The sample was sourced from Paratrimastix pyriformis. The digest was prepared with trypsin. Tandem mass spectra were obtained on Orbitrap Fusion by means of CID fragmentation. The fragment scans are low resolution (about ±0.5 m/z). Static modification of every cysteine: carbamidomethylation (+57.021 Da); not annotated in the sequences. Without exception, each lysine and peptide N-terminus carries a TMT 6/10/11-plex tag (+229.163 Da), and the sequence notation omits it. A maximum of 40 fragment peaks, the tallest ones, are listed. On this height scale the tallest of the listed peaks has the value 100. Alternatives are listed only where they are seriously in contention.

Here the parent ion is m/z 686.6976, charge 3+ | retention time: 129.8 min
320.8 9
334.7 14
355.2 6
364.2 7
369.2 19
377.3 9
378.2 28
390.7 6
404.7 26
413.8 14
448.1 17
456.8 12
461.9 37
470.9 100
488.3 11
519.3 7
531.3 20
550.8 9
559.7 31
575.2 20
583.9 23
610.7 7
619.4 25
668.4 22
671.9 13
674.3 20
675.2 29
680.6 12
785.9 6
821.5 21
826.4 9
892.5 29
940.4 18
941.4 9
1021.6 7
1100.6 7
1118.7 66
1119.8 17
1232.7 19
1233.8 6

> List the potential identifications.
FPGHSANPEAFWSLLR
Confidence: confident

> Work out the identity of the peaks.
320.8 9 unknown
334.7 14 b4++
355.2 6 unknown
364.2 7 unknown
369.2 19 unknown
377.3 9 b1+
378.2 28 b5++
390.7 6 unknown
404.7 26 unknown
413.8 14 b6++
448.1 17 unknown
456.8 12 unknown
461.9 37 b7-H2O++
470.9 100 b7++
488.3 11 y4+
519.3 7 b8++
531.3 20 b3+
550.8 9 y9-H2O++
559.7 31 y9++
575.2 20 unknown
583.9 23 b9++
610.7 7 unknown
619.4 25 b10++
668.4 22 b4+
671.9 13 unknown
674.3 20 y5+
675.2 29 unknown
680.6 12 unknown
785.9 6 b12++
821.5 21 y6+
826.4 9 b6+
892.5 29 y7+
940.4 18 b7+
941.4 9 b7+ 13C
1021.6 7 y8+
1100.6 7 y9-H2O+
1118.7 66 y9+
1119.8 17 y9+ 13C
1232.7 19 y10+
1233.8 6 y10+ 13C

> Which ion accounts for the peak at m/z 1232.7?
Ion y10+ is the peak at m/z 1232.7: the last 10 residues (NPEAFWSLLR), charge 1+.

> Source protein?
Narbonolide/10-deoxymethynolide synthase PikA1 (PAPYR_8948, A0ABQ8U9J5), residues 9291 to 9306.